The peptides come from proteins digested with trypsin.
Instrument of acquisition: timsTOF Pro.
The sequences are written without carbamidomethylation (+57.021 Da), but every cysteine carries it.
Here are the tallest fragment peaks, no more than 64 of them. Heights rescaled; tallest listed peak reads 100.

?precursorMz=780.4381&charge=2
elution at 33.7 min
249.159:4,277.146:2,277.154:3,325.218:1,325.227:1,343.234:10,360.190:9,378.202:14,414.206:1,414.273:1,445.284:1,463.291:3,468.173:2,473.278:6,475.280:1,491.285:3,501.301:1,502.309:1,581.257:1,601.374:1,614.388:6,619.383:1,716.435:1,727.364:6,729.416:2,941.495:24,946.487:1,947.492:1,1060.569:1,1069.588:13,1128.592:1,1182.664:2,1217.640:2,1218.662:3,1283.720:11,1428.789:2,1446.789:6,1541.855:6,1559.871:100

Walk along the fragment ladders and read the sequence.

Precursor record: m/z 780.4381 | charge 2+ | neutral mass 1558.862 Da.

y series (read from the C-terminus; start 19.018, water plus a proton):
y(n) 343.234: +324.216 = an unresolved gap
y(n) 414.273: +71.039 = A
y(n) 501.301: +87.028 = S
y(n) 614.388: +113.087 = L/I
y(n) 729.416: +115.028 = D
y(n) 941.495: +212.079 = a gap that may be D + P (this step gives no order)
y(n) 1069.588: +128.093 = K
y(n) 1182.664: +113.076 = L/I
y(n) 1283.720: +101.056 = T
y(n) 1446.789: +163.069 = Y
The last y ion falls 113.08 short of MH+, which corresponds to L/I

From a start of one proton (1.007), the b ions read from the N-terminal end:
b2 277.154: +276.147 = a gap that may be L/I + Y (this step gives no order)
b3 378.202: +101.048 = T
b4 491.285: +113.083 = L/I
b5 619.383: +128.098 = K
b6 716.435: +97.052 = P
b8 946.487: +230.052 = maybe D + D
b(n) 1217.640: +271.153 = an unresolved gap
Interval from the last b ion to the full peptide (MH+ less H2O): 324.22 = an unresolved gap

Between the cleavages of b 716.435 and y 729.416, by the precursor mass: 115.03 = D

Combined: LYTLKPDDLSA[324.216 Da]. These steps give only the mass of each gap. I and L are not distinguished.

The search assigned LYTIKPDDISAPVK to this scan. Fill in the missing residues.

- PVK: calculated 324.216, observed 324.216
Peptide mass: 1558.861 Da (calculated).

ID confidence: very high, 99%
Identified fragments: y3 = 343.234, y4 = 414.273, y5 = 501.301, y6 = 614.388, y7 = 729.416, y9 = 941.495, y10 = 1069.588, y11 = 1182.664, y12 = 1283.720, y13 = 1446.789, b2 = 277.154, b3 = 378.202, b4 = 491.285, b5 = 619.383, b6 = 716.435, b8 = 946.487, b11 = 1217.640, y8-NH3++ = 414.206, b3-H2O = 360.190, b4-H2O = 473.278, b5-H2O = 601.374, b10-H2O = 1128.592, a2 = 249.159, a4 = 463.291, p = 1559.871, b8 M+1 = 947.492